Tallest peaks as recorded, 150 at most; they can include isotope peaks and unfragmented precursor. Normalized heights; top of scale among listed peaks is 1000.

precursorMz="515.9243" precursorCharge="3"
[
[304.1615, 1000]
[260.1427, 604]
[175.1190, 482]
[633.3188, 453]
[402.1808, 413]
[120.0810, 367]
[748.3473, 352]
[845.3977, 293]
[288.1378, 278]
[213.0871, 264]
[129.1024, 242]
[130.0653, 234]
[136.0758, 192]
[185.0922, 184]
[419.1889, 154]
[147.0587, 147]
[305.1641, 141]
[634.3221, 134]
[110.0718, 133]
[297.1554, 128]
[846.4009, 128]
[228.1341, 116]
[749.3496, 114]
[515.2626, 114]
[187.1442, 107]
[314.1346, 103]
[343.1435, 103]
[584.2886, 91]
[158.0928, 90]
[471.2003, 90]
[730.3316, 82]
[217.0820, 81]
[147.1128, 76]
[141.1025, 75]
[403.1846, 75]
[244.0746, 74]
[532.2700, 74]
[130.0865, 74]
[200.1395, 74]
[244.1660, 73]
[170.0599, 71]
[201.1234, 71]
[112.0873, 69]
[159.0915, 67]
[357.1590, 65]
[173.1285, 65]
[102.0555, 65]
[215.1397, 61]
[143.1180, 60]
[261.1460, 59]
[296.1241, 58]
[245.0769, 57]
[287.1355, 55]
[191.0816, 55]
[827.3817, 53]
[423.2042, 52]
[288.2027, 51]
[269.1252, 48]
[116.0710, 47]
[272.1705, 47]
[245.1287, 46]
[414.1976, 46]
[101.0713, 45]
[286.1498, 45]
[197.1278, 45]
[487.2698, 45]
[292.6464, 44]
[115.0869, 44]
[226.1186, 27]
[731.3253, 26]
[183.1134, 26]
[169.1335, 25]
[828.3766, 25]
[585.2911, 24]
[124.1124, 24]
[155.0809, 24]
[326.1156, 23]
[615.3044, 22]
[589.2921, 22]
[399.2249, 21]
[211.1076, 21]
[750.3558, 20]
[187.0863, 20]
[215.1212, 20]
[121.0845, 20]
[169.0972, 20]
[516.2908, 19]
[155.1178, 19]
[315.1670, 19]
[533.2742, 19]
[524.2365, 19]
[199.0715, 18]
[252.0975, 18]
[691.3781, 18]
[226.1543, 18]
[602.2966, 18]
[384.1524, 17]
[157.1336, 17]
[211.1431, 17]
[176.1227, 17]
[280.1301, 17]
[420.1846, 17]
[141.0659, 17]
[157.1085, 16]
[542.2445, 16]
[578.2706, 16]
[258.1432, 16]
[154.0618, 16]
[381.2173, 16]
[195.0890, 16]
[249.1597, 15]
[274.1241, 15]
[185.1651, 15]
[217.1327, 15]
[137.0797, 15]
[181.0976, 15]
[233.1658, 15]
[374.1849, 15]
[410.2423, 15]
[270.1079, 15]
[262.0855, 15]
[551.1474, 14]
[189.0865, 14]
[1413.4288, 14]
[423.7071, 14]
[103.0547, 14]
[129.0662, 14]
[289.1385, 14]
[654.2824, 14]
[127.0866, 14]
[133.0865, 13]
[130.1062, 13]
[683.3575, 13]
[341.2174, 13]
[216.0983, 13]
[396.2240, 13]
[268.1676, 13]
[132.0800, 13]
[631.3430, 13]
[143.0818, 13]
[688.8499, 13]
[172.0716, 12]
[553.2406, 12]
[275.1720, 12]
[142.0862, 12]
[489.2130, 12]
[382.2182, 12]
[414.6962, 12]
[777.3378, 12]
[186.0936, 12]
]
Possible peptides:
* [+43.0058]-MINLSVPDTIDER	almost certain, 99%
Formula: C64H108N18O24S; Calculated mass: 1544.7505 Da; Mass error: +0.4 ppm; Explained intensity: 67%; Precursor neutral mass: 1544.751 Da; Order taken from the database: M1-I2, L4-S5
Fragment assignments:
Imm-E	102.06
Imm-R-NH3	112.09
a1	147.06
y1-H2O	157.11
y1-NH3	158.09
internal VP-CO	169.13
internal LS-CO	173.13
y1	175.12
y1 iso1	176.12
internal LS-H2O	183.11
internal PD-CO	185.09
internal PD-CO iso1	186.09
internal TI-CO	187.14
internal DT-CO	189.09
internal VP	197.13
internal DT-H2O	199.07
internal IN-CO	200.14
internal LS	201.12
internal PD	213.09
internal TI	215.14
internal DT	217.08
internal IN	228.13
internal DE	245.08
a2	260.14
a2 iso1	261.15
y2-H2O	286.15
y2-NH3	287.14
b2	288.14
b2 iso1	289.14
internal PDT-H2O	296.12
internal NLS-H2O	297.16
y2	304.16
y2 iso1	305.16
internal PDT	314.13
internal NLS	315.17
internal INL	341.22
a3	374.18
b3	402.18
b3 iso1	403.18
y7-H2O++	414.20
y7-H2O++ iso1	414.70
y3	419.19
y7++	423.20
y7++ iso1	423.71
y4	532.27
y4 iso1	533.27
internal PDTID	542.24
b5-H2O	584.29
b5-H2O iso1	585.29
b5	602.30
y5-H2O	615.30
y5	633.32
y5 iso1	634.32
b6-H2O	683.36
y6-H2O	730.33
y6-NH3	731.33
y6	748.35
y6 iso1	749.35
y6 iso2	750.36
y7-H2O	827.38
y7	845.40
y7 iso1	846.40

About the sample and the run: Sample source (organism): Homo sapiens. Sample details: material: peripheral blood mononuclear cells; treatment: inflammatory stimulation; extract: cytoplasmic protein fraction; method: Q Exactive, shotgun LC-MS/MS. Digestion: trypsin. Method used for fragmentation: HCD.